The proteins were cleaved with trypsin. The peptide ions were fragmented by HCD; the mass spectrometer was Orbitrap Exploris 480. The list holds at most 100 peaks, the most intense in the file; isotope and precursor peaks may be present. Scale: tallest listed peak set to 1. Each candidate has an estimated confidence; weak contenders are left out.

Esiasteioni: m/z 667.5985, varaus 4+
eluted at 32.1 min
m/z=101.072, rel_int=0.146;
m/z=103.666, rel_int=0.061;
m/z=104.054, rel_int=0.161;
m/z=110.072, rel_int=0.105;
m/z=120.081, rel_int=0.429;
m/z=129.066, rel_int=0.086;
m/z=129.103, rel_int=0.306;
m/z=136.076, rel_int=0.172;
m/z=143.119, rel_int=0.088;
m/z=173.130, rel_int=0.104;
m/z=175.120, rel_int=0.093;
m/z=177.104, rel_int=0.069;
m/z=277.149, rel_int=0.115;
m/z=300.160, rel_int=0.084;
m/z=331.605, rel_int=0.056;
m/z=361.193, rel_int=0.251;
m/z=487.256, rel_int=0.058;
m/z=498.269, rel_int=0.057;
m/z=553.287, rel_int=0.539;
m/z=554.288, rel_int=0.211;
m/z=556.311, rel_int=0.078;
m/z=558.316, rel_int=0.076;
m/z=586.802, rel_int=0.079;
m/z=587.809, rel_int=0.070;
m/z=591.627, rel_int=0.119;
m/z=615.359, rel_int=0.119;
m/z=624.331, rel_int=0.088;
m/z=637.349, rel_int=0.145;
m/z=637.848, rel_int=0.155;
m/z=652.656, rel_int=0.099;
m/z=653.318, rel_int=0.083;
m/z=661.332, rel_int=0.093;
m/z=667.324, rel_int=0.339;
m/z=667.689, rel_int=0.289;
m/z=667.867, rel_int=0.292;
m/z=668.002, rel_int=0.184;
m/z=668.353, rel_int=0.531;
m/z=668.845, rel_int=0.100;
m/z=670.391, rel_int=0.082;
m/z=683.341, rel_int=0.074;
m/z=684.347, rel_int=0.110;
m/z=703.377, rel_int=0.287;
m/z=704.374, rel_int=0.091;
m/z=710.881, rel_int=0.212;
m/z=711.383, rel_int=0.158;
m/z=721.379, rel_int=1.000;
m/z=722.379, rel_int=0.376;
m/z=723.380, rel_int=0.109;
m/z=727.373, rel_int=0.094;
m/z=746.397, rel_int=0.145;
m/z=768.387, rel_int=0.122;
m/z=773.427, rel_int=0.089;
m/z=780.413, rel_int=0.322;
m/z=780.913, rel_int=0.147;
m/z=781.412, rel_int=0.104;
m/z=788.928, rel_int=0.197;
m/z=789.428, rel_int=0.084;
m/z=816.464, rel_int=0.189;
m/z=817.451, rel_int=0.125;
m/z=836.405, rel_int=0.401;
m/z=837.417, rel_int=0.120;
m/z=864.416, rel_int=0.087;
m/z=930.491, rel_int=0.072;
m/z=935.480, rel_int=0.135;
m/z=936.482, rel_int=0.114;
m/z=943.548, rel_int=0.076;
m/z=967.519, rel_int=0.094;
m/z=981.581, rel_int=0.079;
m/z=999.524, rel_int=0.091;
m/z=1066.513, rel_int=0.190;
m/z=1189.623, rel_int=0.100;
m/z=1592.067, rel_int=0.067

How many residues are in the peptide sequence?
Length: 26 residues.

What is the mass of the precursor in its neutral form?
2666.365 Da, where the mass equals 4 times (m/z − 1.00728).

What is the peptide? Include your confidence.
GAADKIFINTTGIGEIMVDPAPSGHR (prob. 0.99)

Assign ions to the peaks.
ion	m/z
a2	101.072
imm(M)	104.054
imm(H)	110.072
imm(F)	120.081
b2	129.066
y1	175.120
y5^2	277.149
internal IGE	300.160
y7^2	361.193
y5	553.287
y5+i	554.288
b6	556.311
b12-NH3^2	586.802
y6	624.331
y13^2	683.341
b7	703.377
y7	721.379
y7+i	722.379
y7+2i	723.380
y15^2	768.387
b8	816.464
y8	836.405
b9	930.491
y9	935.480
y9+i	936.482
y10	1066.513
b12	1189.623